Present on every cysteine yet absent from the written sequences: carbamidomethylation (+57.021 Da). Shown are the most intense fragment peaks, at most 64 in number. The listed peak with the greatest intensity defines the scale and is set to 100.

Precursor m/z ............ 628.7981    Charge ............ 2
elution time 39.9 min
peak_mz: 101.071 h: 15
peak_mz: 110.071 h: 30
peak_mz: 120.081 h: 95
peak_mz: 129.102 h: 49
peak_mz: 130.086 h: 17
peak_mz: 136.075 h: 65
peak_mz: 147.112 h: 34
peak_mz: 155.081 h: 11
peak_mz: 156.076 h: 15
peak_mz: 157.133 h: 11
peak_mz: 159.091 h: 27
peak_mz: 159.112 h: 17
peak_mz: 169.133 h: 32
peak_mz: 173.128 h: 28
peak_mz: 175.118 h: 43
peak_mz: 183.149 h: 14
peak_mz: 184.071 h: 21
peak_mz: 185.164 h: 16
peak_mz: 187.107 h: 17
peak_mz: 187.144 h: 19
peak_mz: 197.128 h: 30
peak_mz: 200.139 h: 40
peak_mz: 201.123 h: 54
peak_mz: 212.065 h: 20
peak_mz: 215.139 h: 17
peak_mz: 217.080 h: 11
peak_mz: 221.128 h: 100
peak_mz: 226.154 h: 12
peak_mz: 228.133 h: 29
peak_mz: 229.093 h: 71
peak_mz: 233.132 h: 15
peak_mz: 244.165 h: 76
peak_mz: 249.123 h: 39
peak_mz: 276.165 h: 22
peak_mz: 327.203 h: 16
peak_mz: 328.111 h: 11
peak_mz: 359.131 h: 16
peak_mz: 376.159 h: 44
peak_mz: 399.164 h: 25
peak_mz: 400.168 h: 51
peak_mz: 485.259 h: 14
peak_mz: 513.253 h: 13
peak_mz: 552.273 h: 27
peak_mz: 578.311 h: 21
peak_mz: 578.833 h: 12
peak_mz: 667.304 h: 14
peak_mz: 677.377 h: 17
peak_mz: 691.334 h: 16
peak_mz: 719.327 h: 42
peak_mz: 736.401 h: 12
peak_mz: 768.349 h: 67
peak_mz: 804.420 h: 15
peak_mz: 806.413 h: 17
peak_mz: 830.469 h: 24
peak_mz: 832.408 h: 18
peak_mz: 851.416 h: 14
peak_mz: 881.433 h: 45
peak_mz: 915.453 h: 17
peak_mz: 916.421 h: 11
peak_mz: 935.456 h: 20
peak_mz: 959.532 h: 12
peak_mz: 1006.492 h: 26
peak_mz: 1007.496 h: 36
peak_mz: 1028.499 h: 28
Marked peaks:
y1	175.118
y2	276.165
y4	552.273
y5	667.304
y6	768.349
y7	881.433
y8	1028.499
b2	229.093
b3	376.159
b2-NH3	212.065
b3-NH3	359.131
Imm-F	120.081
ID: NNFITDFETR (99%)
PTMs: none; Formula: C55H81N15O19; Precursor error: -1.3 ppm; Explained intensity: 27%; Backbone bonds with an ion: 7 of 9; Observed mass: 1255.582 Da; Residues whose order the peaks leave open: F7-E8

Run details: The sample analysed here came from Arabidopsis thaliana. Anthers at flower stages 12-15 were collected; proteins were immunoprecipitated via the FLAG or GFP tag and analysed by LC-MS/MS on an LTQ instrument. The sample: material: anthers; time: flower stage 12-15; genotype: QQS overexpression (35S:QQS-Flag); extract: anti-FLAG immunoprecipitation. Enzyme used for proteolysis: trypsin. The instrument was LTQ, and the fragmentation method was HCD.